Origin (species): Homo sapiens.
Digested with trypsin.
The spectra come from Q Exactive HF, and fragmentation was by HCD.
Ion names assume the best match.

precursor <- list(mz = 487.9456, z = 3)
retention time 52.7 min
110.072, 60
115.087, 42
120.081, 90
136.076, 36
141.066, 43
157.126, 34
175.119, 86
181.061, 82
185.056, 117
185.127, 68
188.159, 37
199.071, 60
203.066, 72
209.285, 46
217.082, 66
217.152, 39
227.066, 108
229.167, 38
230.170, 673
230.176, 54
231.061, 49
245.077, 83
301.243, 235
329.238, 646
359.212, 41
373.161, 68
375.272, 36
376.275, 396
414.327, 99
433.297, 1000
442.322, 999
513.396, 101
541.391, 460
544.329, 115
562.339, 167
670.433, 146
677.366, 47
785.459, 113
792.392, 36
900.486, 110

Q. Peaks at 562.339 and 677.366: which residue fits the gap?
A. The step is 115.027; aspartate (D) has residue mass 115.027 and matches it.

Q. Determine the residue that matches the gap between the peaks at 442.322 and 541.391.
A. That is a gap of 99.069, so it matches valine (V) (residue mass 99.068).

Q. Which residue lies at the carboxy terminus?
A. K, that is, lysine.

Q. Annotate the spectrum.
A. y1 +K(tmt) (376.275), y2 +G (433.297), y2^2 (217.152), y3 +E (562.339), y4 +D (677.366), y5 +D (792.392), b1 +(tmt)-V (329.238), b2 +L (442.322), b3 +V (541.391), b4 +E (670.433), b5 +D (785.459), b6 +D (900.486), y3-18 (544.329), a1 (301.243), a2 (414.327), a3 (513.396), internal DD-28 (203.066), internal ED-28 (217.082), internal ED-18 (227.066), internal DD (231.061), internal ED (245.077), whole tag (230.170)

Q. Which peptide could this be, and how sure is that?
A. (tmt)-VLVEDDEGK(tmt) - 0.99